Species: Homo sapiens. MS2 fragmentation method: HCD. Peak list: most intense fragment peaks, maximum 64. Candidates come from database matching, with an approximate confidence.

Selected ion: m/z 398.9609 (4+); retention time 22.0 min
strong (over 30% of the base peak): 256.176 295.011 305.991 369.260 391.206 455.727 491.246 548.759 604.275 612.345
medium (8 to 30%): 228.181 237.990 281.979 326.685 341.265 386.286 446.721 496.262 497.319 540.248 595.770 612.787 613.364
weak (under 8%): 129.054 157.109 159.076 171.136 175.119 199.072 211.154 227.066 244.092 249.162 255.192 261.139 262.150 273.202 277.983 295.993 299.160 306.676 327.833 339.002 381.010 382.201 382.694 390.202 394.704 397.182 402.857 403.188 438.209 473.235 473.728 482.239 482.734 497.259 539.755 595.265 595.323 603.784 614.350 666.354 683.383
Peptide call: RVIQDAEERPHSR
Estimated confidence: 99%
Not ruled out: none in contention
Molecular formula: C65H109N25O22; Calculated mass: 1591.8179 Da; Error: -2.1 ppm; Intensity explained: 67%
Fragment assignments: 157.109 (y(1)-H2O+), 175.119 (y(1)+), 228.181 (a(2)+), 244.092 (internal-QD), 249.162 (b(4)++), 256.176 (b(2)+), 261.139 (y(6)+++), 262.150 (y(2)+), 306.676 (b(5)++), 326.685 (y(5)++), 327.833 (y(8)+++), 341.265 (a(3)+), 369.260 (b(3)+), 382.201 (y(6)-H2O++), 382.694 (y(6)-NH3++), 391.206 (y(6)++), 394.704 (p-NH3++++), 446.721 (y(7)-H2O++), 455.727 (y(7)++), 482.239 (y(8)-H2O++), 482.734 (y(8)-NH3++), 491.246 (y(8)++), 496.262 (y(4)+), 497.319 (b(4)+), 539.755 (y(9)-H2O++), 540.248 (y(9)-NH3++), 548.759 (y(9)++), 595.323 (b(5)-NH3+), 603.784 (y(10)-H2O++), 604.275 (y(10)-NH3++), 612.345 (b(5)+), 612.787 (y(10)++), 683.383 (b(6)+)